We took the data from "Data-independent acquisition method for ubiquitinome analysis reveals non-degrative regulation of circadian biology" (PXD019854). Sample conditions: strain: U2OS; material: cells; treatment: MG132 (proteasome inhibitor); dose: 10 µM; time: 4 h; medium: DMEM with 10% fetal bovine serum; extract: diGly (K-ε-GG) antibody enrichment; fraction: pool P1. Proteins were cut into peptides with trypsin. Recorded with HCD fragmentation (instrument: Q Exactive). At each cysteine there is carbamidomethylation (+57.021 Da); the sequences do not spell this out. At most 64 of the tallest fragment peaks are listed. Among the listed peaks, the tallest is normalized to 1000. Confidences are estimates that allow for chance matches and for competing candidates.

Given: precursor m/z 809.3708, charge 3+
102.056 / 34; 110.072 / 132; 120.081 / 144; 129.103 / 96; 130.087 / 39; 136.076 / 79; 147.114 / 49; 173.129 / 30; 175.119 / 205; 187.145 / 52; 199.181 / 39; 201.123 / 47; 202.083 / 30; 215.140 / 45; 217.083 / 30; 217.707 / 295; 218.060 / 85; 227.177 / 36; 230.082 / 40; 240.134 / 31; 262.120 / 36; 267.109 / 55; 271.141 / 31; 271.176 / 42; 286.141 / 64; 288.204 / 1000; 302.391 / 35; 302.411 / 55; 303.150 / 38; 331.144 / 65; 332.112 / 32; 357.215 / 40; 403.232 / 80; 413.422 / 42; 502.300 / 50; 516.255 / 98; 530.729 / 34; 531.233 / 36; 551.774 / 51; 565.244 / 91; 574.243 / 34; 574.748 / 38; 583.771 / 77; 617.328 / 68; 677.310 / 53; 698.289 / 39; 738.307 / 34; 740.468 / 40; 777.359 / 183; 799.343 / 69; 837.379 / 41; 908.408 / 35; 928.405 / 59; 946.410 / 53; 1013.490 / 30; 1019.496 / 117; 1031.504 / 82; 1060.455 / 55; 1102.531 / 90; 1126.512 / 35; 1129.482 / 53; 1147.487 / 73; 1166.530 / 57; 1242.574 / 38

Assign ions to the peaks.
* 175.119 = y1 +R
* 288.204 = y2 +I
* 403.232 = y3 +D
* 502.300 = y4 +V
* 617.328 = y5 +D
* 777.359 = y6 +C
* 1019.496 = y7 +K(gg)
* 1166.530 = y8 +M(ox)
* 583.771 = y8^2
* 218.060 = b2 +CG
* 331.144 = b3 +I
* 698.289 = b6 +HET
* 799.343 = b7 +T
* 946.410 = b8 +F
* 1060.455 = b9 +N
* 530.729 = b9^2
* 1147.487 = b10 +S
* 574.243 = b10^2
* 271.176 = y2-NH3
* 1102.531 = y8-CH4SO
* 551.774 = y8-CH4SO^2
* 928.405 = b8-H2O
* 1129.482 = b10-H2O
* 565.244 = b10-H2O^2
* 303.150 = a3
* 173.129 = int. SI-CO
* 201.123 = int. SI
* 202.083 = int. NS
* 262.120 = int. FN
* 267.109 = int. HE
* 102.056 = immonium E
* 110.072 = immonium H
* 120.081 = immonium F
* 531.233 = b9^2 iso1
* 574.748 = b10^2 iso1

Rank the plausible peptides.
CGIHETTFNSIM(ox)K(gg)CDVDIR, firm

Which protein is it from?
Actin, cytoplasmic 2 (ACTG1, P63261), residues 272 to 290 (shared; other genes: 1).

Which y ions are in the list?
y1, y2, y3, y4, y5, y6, y7 and y8.